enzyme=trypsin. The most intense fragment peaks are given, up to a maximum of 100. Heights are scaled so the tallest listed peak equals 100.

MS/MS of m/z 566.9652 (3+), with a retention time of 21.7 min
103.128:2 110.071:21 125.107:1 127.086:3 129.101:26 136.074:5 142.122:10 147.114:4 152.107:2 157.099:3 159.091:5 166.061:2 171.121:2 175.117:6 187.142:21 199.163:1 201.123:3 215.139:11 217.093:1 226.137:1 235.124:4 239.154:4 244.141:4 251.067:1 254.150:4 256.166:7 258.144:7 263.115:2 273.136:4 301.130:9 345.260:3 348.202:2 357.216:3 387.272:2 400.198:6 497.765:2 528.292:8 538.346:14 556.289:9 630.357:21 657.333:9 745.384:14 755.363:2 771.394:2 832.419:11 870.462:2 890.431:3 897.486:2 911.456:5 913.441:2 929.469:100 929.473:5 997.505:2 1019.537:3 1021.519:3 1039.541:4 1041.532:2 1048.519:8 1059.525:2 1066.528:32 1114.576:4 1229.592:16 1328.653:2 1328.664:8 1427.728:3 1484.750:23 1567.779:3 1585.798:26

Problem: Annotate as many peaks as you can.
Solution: 175.117 y1 +R; 387.272 y3 +LV; 630.357 y5 +NE; 745.384 y6 +N(deam); 832.419 y7 +S; 929.469 y8 +P; 1066.528 y9 +H; 1229.592 y10 +Y; 1328.664 y11 +V; 1427.728 y12 +V; 1484.750 y13 +G; 1585.798 y14 +T; 215.139 b2 +IT; 911.456 y8-H2O; 1048.519 y9-H2O; 1567.779 y14-H2O; 254.150 b3-H2O; 187.142 a2; 256.166 internal-GVV; 258.144 internal-TGV; 273.136 internal-YH-CO; 301.130 internal-YH; 357.216 internal-TGVV; 400.198 internal-VYH; 110.071 imm. H; 136.074 imm. Y

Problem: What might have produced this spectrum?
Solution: ITGVVYHPSN(deam)NELVR
Est. probability: 0.98

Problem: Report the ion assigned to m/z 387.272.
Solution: The signal at m/z 387.272 is annotated y3: the last 3 residues (LVR), charge 1+.